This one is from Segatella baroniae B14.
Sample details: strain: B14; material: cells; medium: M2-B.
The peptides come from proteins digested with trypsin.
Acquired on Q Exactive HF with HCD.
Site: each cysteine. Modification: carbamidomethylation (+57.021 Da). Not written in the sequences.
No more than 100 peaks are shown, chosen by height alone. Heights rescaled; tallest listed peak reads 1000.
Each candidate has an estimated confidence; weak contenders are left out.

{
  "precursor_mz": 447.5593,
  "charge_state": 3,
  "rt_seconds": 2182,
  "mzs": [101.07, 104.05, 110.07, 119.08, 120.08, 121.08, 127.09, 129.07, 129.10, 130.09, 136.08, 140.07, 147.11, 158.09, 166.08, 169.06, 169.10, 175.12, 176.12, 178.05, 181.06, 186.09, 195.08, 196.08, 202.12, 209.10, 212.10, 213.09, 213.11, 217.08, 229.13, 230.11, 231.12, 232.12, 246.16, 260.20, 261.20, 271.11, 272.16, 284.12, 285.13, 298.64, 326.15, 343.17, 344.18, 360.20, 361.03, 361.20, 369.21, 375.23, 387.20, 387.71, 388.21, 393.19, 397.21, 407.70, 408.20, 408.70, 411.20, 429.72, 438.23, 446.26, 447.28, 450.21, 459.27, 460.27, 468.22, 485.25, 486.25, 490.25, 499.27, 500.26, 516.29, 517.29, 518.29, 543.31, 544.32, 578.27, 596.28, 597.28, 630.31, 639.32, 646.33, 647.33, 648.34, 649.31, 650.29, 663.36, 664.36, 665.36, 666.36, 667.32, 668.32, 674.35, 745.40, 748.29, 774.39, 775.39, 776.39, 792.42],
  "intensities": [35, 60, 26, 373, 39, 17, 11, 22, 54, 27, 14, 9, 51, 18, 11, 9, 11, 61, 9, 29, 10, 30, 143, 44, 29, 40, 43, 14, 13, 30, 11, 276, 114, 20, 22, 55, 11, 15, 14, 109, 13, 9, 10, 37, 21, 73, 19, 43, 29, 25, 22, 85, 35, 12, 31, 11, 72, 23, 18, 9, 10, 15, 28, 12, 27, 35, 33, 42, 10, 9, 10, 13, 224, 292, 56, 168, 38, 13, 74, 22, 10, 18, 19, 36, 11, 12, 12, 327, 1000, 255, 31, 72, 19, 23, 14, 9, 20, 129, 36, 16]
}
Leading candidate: HATTGQAMPADLK
Probability: 0.99
Modifications: none; Calculated monoisotopic mass: 1339.6554 Da; Precursor error: +0.5 ppm; Bond coverage: 9 of 12; From protein: Peptidyl-dipeptidase Dcp (dcp, D8DSV3)
Annotation:
543.31,y5
596.28,b6
667.32,b7
104.05,immonium M
260.20,y2
129.10,y1-H2O
147.11,y1
209.10,b2
544.32,y5 isotope
101.07,immonium Q
468.22,b5
130.09,y1-NH3
110.07,immonium H
375.23,y3
674.35,y6
597.28,b6 isotope
668.32,b7 isotope
639.32,a7
411.20,b4
745.40,y7
272.16,y5++
578.27,b6-H2O
650.29,b7-NH3
649.31,b7-H2O
393.19,b4-H2O
450.21,b5-H2O
261.20,y2 isotope
298.64,b6++
Looks chimeric with: TQFGVNAR [z=2] - y1 175.12, b2 230.11, y2 246.16, y3 360.20, y4 459.27, y5 516.29, y6 663.36